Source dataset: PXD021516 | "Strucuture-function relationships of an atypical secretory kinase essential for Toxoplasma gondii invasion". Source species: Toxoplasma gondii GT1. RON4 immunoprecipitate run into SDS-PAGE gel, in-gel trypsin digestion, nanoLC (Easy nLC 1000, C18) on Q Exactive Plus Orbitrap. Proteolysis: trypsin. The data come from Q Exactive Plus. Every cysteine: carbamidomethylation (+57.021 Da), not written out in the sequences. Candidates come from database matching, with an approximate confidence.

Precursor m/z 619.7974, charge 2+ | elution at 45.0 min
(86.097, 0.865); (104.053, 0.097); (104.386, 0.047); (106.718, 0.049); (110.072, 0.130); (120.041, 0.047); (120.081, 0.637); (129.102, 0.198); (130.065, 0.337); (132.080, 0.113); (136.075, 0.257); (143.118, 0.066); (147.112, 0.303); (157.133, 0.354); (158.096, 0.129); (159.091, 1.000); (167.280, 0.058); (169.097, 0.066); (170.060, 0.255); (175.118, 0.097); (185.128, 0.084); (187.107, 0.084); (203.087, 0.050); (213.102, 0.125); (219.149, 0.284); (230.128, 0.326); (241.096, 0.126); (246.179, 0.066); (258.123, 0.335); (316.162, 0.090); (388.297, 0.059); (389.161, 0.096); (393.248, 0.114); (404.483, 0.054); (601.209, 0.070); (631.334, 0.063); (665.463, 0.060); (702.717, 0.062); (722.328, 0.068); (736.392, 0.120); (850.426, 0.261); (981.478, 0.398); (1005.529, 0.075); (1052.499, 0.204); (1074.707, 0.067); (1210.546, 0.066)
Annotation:
y1	147.11
y2	246.18
y3	393.25
y6	736.39
y7	850.43
y8	981.48
y9	1052.50
b2	258.12
b3	389.16
y1-H2O	129.10
b5-NH3	601.21
a2	230.13
Imm-M	104.05
Imm-F	120.08
Imm-W	159.09
Peptide candidates:
1) WAMNDVEFVK (99%)
Modifications: none
Theoretical neutral mass: 1237.5801 Da
Intensity explained: 50%
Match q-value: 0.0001
From protein: Nuclease and tudor domain-containing protein (TGGT1_238050, S7URW3)
Position in protein: 238-247
Residues the ladder does not order: D5-E7